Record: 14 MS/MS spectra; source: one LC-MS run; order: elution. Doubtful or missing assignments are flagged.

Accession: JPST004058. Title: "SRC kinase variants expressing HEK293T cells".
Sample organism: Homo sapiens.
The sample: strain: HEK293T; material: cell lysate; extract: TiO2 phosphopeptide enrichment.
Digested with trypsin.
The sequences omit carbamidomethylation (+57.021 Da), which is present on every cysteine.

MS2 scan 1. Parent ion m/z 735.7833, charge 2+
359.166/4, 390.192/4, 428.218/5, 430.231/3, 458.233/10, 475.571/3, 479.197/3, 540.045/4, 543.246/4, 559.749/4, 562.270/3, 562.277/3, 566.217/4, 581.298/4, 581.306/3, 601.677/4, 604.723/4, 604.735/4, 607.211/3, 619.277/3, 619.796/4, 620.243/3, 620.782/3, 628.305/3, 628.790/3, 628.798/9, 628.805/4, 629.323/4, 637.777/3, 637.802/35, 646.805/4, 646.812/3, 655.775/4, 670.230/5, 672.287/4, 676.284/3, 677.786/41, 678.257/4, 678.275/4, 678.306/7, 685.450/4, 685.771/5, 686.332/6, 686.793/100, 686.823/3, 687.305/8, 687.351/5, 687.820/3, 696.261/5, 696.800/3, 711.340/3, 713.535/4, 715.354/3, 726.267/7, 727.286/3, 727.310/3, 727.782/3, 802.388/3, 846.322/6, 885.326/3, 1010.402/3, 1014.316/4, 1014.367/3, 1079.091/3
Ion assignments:
846.322 y(7)
678.257 y(11)++
359.166 b(3) +DSR
458.233 b(4) +V
607.211 b(5)-H2O
628.305 b(6)-H3PO4
1010.402 b(9)-H2O
686.793 parent-H3PO4++
Possible peptides: {"DSRVS[Phospho]TSSQES[Phospho]K": 0.25, "DSRVS[Phospho]TSS[Phospho]QESK": 0.20, "DSRVS[Phospho]TS[Phospho]SQESK": 0.20}

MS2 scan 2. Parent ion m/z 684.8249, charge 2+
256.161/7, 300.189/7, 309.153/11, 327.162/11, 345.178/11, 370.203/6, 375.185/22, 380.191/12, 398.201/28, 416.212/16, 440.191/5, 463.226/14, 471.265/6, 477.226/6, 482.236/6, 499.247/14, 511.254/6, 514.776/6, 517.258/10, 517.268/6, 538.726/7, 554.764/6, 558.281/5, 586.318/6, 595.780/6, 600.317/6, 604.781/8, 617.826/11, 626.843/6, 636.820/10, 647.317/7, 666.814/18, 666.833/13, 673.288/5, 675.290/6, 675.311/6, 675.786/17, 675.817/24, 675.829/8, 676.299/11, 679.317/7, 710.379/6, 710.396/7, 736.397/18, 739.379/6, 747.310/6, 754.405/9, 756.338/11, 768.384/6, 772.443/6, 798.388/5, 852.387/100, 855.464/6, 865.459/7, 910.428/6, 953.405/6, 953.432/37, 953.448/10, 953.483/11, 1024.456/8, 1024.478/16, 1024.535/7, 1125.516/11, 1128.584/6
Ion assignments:
852.387 y(8)
953.432 y(9) +T
477.226 y(9)++
1024.478 y(10) +A
1125.516 y(11) +T
345.178 b(4)
416.212 b(5) +A
517.258 b(6) +T
586.318 y(6)-H3PO4
754.405 y(8)-H3PO4
855.464 y(9)-H3PO4
1128.584 y(12)-H3PO4
604.781 y(12)-H2O++
600.317 y(13)-H3PO4++
327.162 b(4)-H2O
398.201 b(5)-H2O
499.247 b(6)-H2O
675.817 parent-H2O++
676.299 parent-NH3++
375.185 int. TTAT
Possible peptides: {"AATTATPAATTS[Phospho]PK": 0.75, "AATTATPAATT[Phospho]SPK": 0.10, "AATTATPAAT[Phospho]TSPK": 0.10}
Source protein: Ras-responsive element-binding protein 1 (RREB1, Q92766)

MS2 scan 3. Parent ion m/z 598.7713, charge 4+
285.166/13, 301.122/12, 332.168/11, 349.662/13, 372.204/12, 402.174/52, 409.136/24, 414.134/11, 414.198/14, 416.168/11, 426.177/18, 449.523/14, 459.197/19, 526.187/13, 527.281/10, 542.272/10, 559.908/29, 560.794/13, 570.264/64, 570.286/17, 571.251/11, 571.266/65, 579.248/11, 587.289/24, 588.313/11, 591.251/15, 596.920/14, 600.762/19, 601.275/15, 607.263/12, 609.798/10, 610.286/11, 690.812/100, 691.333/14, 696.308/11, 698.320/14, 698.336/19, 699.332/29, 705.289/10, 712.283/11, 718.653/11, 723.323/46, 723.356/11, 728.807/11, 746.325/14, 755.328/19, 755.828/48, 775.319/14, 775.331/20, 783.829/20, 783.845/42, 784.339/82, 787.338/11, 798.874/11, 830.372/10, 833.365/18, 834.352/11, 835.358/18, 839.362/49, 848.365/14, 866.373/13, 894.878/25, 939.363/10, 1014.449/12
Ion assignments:
723.323 y(5)
690.812 y(10)++
755.328 y(11)++ +E
783.845 y(12)++ +G
718.653 y(17)+++
402.174 b(3) +THY
570.264 b(5) +PA
698.320 b(6) +Q
349.662 b(6)++
835.358 b(14)++
834.352 y(6)-NH3
600.762 y(9)-NH3++
746.325 y(11)-H2O++
775.331 y(12)-NH3++
839.362 y(13)-NH3++
866.373 b(8)-NH3
579.248 b(10)-H2O++
542.272 a(5)
Possible peptides: {"THYPAQQGEYQTHQPVY[Phospho]HK": 0.90}
Calculated monoisotopic mass: 2391.0434 Da | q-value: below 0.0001 | Source protein: BAG family molecular chaperone regulator 3 (BAG3, O95817) | Stretches of unproven order: T1-H2, P4-A5, Y10-Q14, P15-K19

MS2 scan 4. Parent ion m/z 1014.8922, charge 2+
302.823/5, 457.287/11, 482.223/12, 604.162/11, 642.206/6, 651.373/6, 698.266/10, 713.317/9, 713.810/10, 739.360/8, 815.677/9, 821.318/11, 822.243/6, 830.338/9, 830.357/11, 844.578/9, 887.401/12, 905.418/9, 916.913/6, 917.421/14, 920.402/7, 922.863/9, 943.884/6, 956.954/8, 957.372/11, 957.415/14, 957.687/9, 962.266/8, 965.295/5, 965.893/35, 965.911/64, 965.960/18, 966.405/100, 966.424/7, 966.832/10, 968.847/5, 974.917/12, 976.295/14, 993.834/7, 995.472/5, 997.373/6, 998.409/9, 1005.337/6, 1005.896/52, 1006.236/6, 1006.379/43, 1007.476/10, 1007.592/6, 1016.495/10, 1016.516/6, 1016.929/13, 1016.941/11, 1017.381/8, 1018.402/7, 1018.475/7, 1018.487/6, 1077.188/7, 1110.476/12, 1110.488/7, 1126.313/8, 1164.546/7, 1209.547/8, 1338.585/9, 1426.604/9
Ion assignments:
457.287 y(4)
651.373 y(6) +HG
1110.476 y(9) +Y[Phospho]TD
1209.547 y(10) +V
1338.585 y(11) +E
713.317 y(12)++ +S
604.162 b(5)
965.911 parent-H3PO4++
1005.896 parent-H2O++
1006.379 parent-NH3++
966.405 parent-H3PO4++ 13C
Possible peptides: {"GY[Phospho]TSDSEVY[Phospho]TDHGRPGK": 0.45, "GYTS[Phospho]DSEVY[Phospho]TDHGRPGK": 0.30, "GYT[Phospho]SDSEVY[Phospho]TDHGRPGK": 0.10}
Source protein: Golgi-specific brefeldin A-resistance guanine nucleotide exchange factor 1 (GBF1, Q92538)

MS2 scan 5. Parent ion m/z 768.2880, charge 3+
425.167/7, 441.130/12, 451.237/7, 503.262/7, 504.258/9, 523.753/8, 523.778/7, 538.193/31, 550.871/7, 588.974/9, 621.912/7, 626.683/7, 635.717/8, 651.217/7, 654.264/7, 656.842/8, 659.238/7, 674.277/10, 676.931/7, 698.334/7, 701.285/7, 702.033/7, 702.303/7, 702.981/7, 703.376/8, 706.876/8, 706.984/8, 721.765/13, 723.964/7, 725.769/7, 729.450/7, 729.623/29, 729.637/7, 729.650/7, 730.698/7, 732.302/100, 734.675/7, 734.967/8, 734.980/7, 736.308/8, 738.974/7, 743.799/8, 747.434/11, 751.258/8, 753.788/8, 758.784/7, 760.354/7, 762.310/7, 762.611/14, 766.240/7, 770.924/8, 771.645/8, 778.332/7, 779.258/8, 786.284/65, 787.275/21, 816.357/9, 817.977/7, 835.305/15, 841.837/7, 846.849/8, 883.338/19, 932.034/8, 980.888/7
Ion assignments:
538.193 y(5)
732.302 y(7) +PP
721.765 b(13)++
786.284 b(14)++ +E
883.338 b(16)++ +PP
762.611 parent-NH3+++
Possible peptides: {"DHMNASAQGHS[Phospho]PEEPPPPS[Phospho]SA": 0.25, "DHMNASAQGHS[Phospho]PEEPPPPSS[Phospho]A": 0.20, "DHMNAS[Phospho]AQGHSPEEPPPPS[Phospho]SA": 0.05, "DHMNAS[Phospho]AQGHSPEEPPPPSS[Phospho]A": 0.05}

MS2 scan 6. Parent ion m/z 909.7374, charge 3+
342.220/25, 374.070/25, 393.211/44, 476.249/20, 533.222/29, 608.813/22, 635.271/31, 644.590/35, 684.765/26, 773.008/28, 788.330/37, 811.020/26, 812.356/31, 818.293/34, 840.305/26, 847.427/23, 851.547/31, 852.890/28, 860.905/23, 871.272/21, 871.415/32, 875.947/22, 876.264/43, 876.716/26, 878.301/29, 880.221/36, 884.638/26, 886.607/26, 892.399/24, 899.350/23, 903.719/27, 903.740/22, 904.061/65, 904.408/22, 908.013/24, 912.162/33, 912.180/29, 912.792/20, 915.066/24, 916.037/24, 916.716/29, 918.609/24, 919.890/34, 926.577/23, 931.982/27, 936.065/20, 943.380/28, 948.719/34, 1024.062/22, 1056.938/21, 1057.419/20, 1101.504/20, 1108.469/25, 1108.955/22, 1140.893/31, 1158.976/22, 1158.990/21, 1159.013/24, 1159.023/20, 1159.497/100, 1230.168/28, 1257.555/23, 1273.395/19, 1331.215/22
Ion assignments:
1108.469 y(20)++
1158.990 y(21)++ +T
393.211 b(4)-H2O
903.719 parent-H2O+++
904.061 parent-NH3+++
Possible peptides: {"EPAITSQNSPEAREESTSS[Phospho]GNVSNR": 0.15, "EPAITSQNSPEAREESTS[Phospho]SGNVSNR": 0.15, "EPAITSQNSPEAREES[Phospho]TSSGNVSNR": 0.10, "EPAITSQNS[Phospho]PEAREESTSSGNVSNR": 0.05}

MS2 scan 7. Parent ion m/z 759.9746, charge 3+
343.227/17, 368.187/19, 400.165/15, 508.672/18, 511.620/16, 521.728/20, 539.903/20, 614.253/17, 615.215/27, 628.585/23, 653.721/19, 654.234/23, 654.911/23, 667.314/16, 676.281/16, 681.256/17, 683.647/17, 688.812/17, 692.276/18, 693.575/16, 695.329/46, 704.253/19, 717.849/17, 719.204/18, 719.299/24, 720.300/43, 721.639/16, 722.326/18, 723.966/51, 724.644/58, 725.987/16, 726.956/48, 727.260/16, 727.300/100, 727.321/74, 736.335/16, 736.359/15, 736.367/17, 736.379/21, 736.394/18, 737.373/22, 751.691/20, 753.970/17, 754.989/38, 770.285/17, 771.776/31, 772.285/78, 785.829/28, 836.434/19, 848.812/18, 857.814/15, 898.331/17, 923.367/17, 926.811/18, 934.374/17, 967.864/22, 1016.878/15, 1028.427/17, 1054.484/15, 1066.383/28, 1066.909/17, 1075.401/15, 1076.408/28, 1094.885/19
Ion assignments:
736.367 y(6)
1075.401 y(19)++
771.776 b(14)++
785.829 y(14)-H3PO4++
1066.909 y(19)-NH3++
727.321 parent-H3PO4+++
753.970 parent-H2O+++
Possible peptides: {"KSEAGHASS[Phospho]PDS[Phospho]EVTSLCQK": 0.25, "KSEAGHAS[Phospho]S[Phospho]PDSEVTSLCQK": 0.15, "KSEAGHAS[Phospho]SPDS[Phospho]EVTSLCQK": 0.10, "KS[Phospho]EAGHASS[Phospho]PDSEVTSLCQK": 0.05}

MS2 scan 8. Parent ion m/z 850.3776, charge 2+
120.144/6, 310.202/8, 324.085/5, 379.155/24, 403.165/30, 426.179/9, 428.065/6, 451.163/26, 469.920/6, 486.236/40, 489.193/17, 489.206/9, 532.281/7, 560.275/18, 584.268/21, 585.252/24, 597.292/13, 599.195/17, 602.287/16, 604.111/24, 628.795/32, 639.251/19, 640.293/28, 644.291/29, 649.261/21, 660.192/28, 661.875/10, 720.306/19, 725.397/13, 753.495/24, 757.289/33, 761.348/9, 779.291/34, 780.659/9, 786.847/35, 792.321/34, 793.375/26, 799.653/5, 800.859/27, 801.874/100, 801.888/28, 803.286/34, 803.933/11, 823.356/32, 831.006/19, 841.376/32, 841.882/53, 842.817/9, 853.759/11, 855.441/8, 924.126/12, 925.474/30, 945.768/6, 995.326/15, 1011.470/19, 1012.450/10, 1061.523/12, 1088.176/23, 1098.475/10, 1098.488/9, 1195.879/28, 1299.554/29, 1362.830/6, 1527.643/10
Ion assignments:
639.251 y(5)
823.356 y(7) +AL
1011.470 y(9) +ST
1098.488 y(10) +S
489.193 b(5)
602.287 b(6) +L
1061.523 b(11)
1299.554 b(13) +GT[Phospho]
725.397 y(7)-H3PO4
597.292 y(11)-H2O++
584.268 b(6)-H2O
585.252 b(6)-NH3
841.376 parent-H2O++
841.882 parent-NH3++
Possible peptides: {"QSGESLSSTALGT[Phospho]PER": 0.90}
Calculated monoisotopic mass: 1698.7462 Da | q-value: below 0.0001 | Source protein: Transcription factor SOX-5 (SOX5, P35711) | Stretches of unproven order: Q1-S5, S8-T9, A10-L11, G12-T13, P14-R16

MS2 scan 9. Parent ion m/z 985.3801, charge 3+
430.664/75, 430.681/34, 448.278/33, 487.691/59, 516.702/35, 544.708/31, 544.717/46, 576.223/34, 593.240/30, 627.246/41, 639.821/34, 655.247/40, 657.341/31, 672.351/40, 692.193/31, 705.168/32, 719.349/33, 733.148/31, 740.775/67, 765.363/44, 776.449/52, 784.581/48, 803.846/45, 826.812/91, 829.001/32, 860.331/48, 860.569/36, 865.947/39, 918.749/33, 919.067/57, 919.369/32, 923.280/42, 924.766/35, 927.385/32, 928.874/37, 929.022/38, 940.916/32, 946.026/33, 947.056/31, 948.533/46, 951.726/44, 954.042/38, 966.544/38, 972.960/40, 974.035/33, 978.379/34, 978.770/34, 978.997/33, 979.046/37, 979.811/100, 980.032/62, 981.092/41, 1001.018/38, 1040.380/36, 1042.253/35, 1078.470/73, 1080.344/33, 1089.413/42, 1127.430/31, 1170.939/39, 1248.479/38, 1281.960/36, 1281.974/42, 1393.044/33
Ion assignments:
860.331 y(8)
430.664 y(8)++
487.691 y(10)++ +GG
544.708 y(12)++ +GG
740.775 y(16)++
1281.974 y(28)++
593.240 b(8)
Possible peptides: {"GGGGYGGSGDGYNGFGNDGGYGGGGPGY[Phospho]SGGSR": 0.45, "GGGGYGGSGDGYNGFGNDGGYGGGGPGYS[Phospho]GGSR": 0.10}

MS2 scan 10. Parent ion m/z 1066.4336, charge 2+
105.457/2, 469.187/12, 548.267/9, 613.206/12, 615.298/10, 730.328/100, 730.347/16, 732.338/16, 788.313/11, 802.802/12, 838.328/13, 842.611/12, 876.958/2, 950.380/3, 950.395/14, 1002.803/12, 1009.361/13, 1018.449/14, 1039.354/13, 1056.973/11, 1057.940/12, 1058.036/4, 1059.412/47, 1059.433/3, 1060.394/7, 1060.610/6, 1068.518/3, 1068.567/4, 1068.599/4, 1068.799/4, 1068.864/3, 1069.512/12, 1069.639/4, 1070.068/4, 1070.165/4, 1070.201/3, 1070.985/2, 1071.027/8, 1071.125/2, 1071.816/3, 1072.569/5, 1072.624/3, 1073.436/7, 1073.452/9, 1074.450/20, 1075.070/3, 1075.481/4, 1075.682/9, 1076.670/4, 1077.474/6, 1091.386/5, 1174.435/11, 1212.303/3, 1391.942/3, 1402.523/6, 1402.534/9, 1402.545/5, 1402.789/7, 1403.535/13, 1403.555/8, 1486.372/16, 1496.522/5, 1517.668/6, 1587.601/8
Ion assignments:
788.313 y(6)
1059.412 y(9) +PSS
1174.435 y(10) +D
1402.534 y(12) +PM
615.298 b(5)
730.328 b(6) +D
1073.452 b(9) +PMD
1587.601 b(13)
1403.535 y(12) 13C
Possible peptides: {"KDEELDPMDPSSY[Phospho]SDAPR": 0.90}
Calculated monoisotopic mass: 2130.8453 Da | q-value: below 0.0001 | Source protein: Polyglutamine-binding protein 1 (PQBP1, O60828) | Stretches of unproven order: K1-L5, P7-M8, P10-S12, S14-R18

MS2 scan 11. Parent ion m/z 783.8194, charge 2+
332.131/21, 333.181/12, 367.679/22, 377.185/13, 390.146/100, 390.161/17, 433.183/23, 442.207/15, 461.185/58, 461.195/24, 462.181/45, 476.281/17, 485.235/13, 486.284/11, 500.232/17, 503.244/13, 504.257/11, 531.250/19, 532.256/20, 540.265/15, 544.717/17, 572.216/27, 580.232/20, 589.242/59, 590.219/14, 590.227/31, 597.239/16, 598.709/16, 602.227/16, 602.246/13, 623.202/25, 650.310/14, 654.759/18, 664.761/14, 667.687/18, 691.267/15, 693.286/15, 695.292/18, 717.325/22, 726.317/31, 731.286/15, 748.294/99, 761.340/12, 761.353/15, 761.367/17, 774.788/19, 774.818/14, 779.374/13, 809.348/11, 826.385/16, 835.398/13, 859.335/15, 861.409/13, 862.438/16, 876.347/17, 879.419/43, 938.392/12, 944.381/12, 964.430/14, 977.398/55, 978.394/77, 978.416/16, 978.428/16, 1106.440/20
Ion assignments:
333.181 y(3) +GEK
748.294 y(6) +FTS[Phospho]
876.347 y(7) +Q
977.398 y(8) +T
1106.440 y(9) +E
589.242 y(10)++ +A
654.759 y(11)++ +M
390.146 b(3) +[Gln->pyro-Glu]-QFM
461.185 b(4) +A
590.227 b(5) +E
691.267 b(6) +T
503.244 y(5)-H3PO4
650.310 y(6)-H3PO4
879.419 y(8)-H3PO4
544.717 y(9)-H2O++
580.232 y(10)-H2O++
572.216 b(5)-H2O
Possible peptides: {"[Gln->pyro-Glu]-QFMAETQFTS[Phospho]GEK": 0.75, "[Gln->pyro-Glu]-QFMAETQFT[Phospho]SGEK": 0.15}
Source protein: Caprin-1 (CAPRIN1, Q14444)

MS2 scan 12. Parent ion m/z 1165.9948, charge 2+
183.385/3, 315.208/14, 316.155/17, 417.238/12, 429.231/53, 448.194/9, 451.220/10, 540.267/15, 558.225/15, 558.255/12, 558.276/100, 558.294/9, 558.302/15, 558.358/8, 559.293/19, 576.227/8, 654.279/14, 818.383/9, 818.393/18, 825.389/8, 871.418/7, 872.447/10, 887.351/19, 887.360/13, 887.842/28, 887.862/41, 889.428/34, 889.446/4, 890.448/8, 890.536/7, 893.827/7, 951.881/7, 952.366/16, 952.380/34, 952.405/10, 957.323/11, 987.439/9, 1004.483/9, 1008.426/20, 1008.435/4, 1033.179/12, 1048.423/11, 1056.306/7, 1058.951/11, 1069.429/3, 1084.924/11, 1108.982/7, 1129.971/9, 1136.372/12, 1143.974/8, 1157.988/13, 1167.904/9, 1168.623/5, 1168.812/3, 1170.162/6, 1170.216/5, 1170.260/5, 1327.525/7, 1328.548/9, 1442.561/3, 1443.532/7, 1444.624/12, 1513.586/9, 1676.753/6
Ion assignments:
417.238 y(3) +IER
1327.525 y(9)
1442.561 y(10) +D
1513.586 y(11) +A
887.360 y(13)++ +PY
951.881 y(14)++ +E
1008.426 y(15)++ +L
316.155 b(3) +DTV
429.231 b(4) +L
558.276 b(5) +E
818.393 b(7) +PY
889.428 b(8) +A
540.267 b(5)-H2O
871.418 b(8)-H2O
Possible peptides: {"DTVLEPYADPYY[Phospho]DYEIER": 0.40, "DTVLEPYADPY[Phospho]YDYEIER": 0.35, "DTVLEPYADPYYDY[Phospho]EIER": 0.15}
Source protein: Zinc finger CCCH domain-containing protein 18 (ZC3H18, Q86VM9)

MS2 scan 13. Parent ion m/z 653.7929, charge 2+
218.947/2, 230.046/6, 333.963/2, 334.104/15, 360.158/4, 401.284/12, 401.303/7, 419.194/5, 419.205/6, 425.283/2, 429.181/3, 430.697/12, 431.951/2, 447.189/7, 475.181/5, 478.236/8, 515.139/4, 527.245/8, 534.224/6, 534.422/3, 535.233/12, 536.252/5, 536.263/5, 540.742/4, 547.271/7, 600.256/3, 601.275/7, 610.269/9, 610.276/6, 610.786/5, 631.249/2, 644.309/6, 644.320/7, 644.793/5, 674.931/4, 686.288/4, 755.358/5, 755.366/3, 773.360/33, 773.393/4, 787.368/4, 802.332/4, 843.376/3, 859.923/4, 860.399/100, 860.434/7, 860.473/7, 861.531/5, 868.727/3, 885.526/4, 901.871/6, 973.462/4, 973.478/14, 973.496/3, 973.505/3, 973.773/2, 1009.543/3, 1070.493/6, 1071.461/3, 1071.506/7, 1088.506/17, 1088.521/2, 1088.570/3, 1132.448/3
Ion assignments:
401.284 y(3) +IIR
644.320 y(4) +Y[Phospho]
773.360 y(5) +E
860.399 y(6) +S
430.697 y(6)++
973.478 y(7) +L
1088.506 y(8) +D
610.276 y(9)++ +M
334.104 b(3) +SMD
447.189 b(4) +L
534.224 b(5) +S
1132.448 b(9)
755.358 y(5)-H2O
843.376 y(6)-NH3
478.236 y(7)-H2O++
1070.493 y(8)-H2O
1071.461 y(8)-NH3
536.252 y(8)-NH3++
601.275 y(9)-H2O++
429.181 b(4)-H2O
419.194 a(4)
644.793 parent-H2O++
360.158 int. MDL
Possible peptides: {"SMDLSEY[Phospho]IIR": 0.99}
Calculated monoisotopic mass: 1305.5676 Da | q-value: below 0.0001 | Source protein: RNA cytidine acetyltransferase (NAT10, Q9H0A0) | Stretches of unproven order: none

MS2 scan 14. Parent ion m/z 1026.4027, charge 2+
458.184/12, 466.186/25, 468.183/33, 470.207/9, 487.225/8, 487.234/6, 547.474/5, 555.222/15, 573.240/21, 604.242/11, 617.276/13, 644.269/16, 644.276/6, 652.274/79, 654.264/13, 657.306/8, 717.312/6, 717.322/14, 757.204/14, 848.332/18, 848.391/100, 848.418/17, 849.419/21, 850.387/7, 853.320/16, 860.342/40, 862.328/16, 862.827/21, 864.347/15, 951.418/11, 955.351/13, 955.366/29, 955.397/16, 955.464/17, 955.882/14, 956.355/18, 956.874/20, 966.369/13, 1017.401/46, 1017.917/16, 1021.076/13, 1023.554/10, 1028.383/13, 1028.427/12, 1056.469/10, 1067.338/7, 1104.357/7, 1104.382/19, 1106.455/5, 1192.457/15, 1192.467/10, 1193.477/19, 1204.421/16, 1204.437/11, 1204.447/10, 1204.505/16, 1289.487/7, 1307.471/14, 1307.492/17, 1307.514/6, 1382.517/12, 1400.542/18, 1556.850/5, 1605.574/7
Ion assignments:
466.186 y(3) +CMR
652.274 y(4) +W
848.391 y(6) +PV
1192.467 y(8) +Y[Phospho]T
1307.492 y(9) +D
862.328 y(13)++
955.366 y(14)++ +W
644.269 b(6)
860.342 b(8) +TD
1204.421 b(10) +Y[Phospho]T
1400.542 b(12) +PV
1289.487 y(9)-H2O
853.320 y(13)-H2O++
1017.401 parent-H2O++
862.827 y(13)++ 13C
Possible peptides: {"AAWGEETDY[Phospho]TPVWCMR": 0.55, "AAWGEETDYT[Phospho]PVWCMR": 0.45}
Source protein: Uroporphyrinogen decarboxylase (UROD, P06132)